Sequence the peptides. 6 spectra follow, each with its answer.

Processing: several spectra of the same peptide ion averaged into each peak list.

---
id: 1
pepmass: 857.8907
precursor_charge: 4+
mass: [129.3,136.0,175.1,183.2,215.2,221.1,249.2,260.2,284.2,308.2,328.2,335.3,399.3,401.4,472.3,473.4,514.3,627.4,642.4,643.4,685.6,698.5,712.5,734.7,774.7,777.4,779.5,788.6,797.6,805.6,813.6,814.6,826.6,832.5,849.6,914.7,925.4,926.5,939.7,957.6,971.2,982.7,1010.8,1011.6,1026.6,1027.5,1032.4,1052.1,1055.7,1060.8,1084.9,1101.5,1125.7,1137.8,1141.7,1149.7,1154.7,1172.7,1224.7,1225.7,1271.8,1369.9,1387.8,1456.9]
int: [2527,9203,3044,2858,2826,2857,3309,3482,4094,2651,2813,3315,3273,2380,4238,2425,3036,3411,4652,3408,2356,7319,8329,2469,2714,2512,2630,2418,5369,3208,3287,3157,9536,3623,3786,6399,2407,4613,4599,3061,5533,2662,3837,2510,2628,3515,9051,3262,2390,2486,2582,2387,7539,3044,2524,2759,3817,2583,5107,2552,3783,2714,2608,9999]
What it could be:
* YGNPPIYITENGM(+15.99)GDVDHGDLPMEVALDDHK | good, 85%
Chemical formula: C148H222N38O52S2
Order taken from the database: Y1-G2, P4-I6, I8-G12, M13-L21, P22-M23, H30-K31
Ions assigned: 284.2 = y2; 399.3 = y3; 514.3 = y4; 627.4 = y5; 698.5 = y6; 797.6 = y7; 926.5 = y8; 1154.7 = y10; 1055.7 = y19^2; 1032.4 = y28^3; 221.1 = b2; 335.3 = b3; 642.4 = b6; 805.6 = b7; 779.5 = y7-H2O; 777.4 = a7

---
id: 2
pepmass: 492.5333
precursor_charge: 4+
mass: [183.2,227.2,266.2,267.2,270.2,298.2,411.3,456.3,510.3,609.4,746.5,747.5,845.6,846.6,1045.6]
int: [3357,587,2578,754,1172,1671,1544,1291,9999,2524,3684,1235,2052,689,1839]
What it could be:
* WTTLIPPITVVHVPEHK | good, 90%
Chemical formula: C94H147N23O23
Order taken from the database: W1-I8, T9-V10, P14-K17
Ions assigned: 510.3 = y4; 609.4 = y5; 746.5 = y6; 845.6 = y7; 1045.6 = y9; 266.2 = y2-H2O; 270.2 = b2-H2O; 747.5 = y6 iso1; 846.6 = y7 iso1

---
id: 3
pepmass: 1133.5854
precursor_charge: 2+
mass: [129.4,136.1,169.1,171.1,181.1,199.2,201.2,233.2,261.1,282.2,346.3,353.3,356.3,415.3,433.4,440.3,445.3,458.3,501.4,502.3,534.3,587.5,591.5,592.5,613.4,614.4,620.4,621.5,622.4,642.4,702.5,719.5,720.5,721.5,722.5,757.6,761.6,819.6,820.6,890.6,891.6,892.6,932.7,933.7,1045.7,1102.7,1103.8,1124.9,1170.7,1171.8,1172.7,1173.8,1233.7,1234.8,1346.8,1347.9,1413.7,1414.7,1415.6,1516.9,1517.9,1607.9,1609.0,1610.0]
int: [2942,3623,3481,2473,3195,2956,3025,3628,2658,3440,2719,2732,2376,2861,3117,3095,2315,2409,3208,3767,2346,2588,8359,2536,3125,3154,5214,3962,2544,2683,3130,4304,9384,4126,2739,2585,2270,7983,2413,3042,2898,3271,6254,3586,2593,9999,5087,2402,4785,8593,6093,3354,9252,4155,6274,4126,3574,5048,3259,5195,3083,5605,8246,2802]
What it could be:
* YPTTGTEGLLMGILVEGTSGAAK | firm, 99%
Chemical formula: C99H164N24O34S
Order taken from the database: Y1-P2, T3-E7, G8-L9, G20-K23
Ions assigned: 346.3 = y4; 433.4 = y5; 534.3 = y6; 591.5 = y7; 720.5 = y8; 819.6 = y9; 932.7 = y10; 1045.7 = y11; 1102.7 = y12; 1233.7 = y13; 1346.8 = y14; 1516.9 = y16; 261.1 = b2; 415.3 = y5-H2O; 445.3 = b4-H2O; 502.3 = b5-H2O; 233.2 = a2; 892.6 = a9; 1124.9 = precursor-H2O^2; 592.5 = y7 iso1; 721.5 = y8 iso1; 820.6 = y9 iso1; 933.7 = y10 iso1; 1103.8 = y12 iso1; 1234.8 = y13 iso1; 1347.9 = y14 iso1; 1517.9 = y16 iso1

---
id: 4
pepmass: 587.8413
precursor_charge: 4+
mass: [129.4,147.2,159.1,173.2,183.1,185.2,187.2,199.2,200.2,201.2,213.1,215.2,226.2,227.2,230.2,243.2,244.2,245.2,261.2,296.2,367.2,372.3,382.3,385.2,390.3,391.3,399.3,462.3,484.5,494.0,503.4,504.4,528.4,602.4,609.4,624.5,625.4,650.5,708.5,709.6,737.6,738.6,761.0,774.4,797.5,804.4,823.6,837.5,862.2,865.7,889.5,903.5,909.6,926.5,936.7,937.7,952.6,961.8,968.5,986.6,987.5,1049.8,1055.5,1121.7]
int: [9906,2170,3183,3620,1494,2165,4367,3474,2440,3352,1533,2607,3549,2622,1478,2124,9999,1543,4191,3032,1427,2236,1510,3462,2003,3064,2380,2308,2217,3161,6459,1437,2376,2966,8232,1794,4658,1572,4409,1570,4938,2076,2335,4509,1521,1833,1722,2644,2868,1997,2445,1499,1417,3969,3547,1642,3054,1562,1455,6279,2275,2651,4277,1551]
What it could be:
* VTIIAKPGVKLEIPDGDVLENK | firm, 99%
Chemical formula: C106H182N26O33
Order taken from the database: V1-T2, A5-K6, P7-E12, G16-D17
Ions assigned: 147.2 = y1; 261.2 = y2; 390.3 = y3; 503.4 = y4; 602.4 = y5; 774.4 = y7; 889.5 = y8; 986.6 = y9; 494.0 = y9^2; 862.2 = y16^2; 961.8 = y18^2; 201.2 = b2; 625.4 = b12^2; 243.2 = y2-H2O; 244.2 = y2-NH3; 372.3 = y3-H2O; 968.5 = y9-H2O; 183.1 = b2-H2O; 609.4 = b6-NH3; 173.2 = a2; 987.5 = y9 iso1

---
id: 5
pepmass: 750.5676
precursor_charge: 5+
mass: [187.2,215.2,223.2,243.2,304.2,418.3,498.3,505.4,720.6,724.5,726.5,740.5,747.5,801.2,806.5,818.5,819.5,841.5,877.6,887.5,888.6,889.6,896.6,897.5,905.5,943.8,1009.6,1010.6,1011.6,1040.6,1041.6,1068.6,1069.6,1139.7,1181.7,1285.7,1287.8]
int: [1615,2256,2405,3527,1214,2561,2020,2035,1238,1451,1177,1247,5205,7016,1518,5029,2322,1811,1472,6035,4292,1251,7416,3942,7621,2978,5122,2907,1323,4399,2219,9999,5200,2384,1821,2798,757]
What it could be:
* YNRDVVASYLEGGKPVDEGVEDAFELLHEVNER | good, 90%
Chemical formula: C164H250N44O57
Order taken from the database: Y1-V6, E11-D17, E18-V20, D22-A23, F24-E25, L27-V30, E32-R33
Ions assigned: 304.2 = y2; 418.3 = y3; 896.6 = y7; 1009.6 = y8; 505.4 = y8^2; 1285.7 = y10; 801.2 = y13^2; 943.8 = y16^2; 747.5 = b6; 818.5 = b7; 905.5 = b8; 1068.6 = b9; 1181.7 = b10; 1139.7 = b21^2; 887.5 = b8-H2O; 877.6 = a8; 1040.6 = a9; 819.5 = b7 iso1; 888.6 = b8-H2O iso1; 897.5 = y7 iso1; 1010.6 = y8 iso1; 1069.6 = b9 iso1

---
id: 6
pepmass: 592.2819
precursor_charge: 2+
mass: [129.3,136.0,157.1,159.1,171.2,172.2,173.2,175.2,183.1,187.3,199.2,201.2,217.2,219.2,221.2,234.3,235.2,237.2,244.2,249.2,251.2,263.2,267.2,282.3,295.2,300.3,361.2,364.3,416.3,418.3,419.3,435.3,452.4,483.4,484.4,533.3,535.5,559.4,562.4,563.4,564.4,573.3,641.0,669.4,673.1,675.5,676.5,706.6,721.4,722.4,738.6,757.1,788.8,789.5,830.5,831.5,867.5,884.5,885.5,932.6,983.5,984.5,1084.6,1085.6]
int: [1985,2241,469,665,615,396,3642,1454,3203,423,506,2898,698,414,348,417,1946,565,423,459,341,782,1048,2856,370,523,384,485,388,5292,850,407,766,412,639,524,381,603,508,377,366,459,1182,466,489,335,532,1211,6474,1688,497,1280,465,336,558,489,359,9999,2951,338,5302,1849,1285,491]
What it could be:
* VTVYMGDGWR | firm, 99%
Chemical formula: C53H78N14O15S
Order taken from the database: M5-G6, G8-W9
Ions assigned: 175.2 = y1; 418.3 = y3; 533.3 = y4; 721.4 = y6; 884.5 = y7; 983.5 = y8; 1084.6 = y9; 201.2 = b2; 300.3 = b3; 157.1 = y1-H2O; 573.3 = y5-NH3; 867.5 = y7-NH3; 183.1 = b2-H2O; 282.3 = b3-H2O; 173.2 = a2; 435.3 = a4; 136.0 = immonium Y; 159.1 = immonium W; 419.3 = y3 iso1; 722.4 = y6 iso1; 885.5 = y7 iso1; 984.5 = y8 iso1; 1085.6 = y9 iso1

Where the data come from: The biological material was derived from Zea mays. Tandem mass spectra were obtained by HCD. MS2 resolution: low (0.5 m/z tolerance).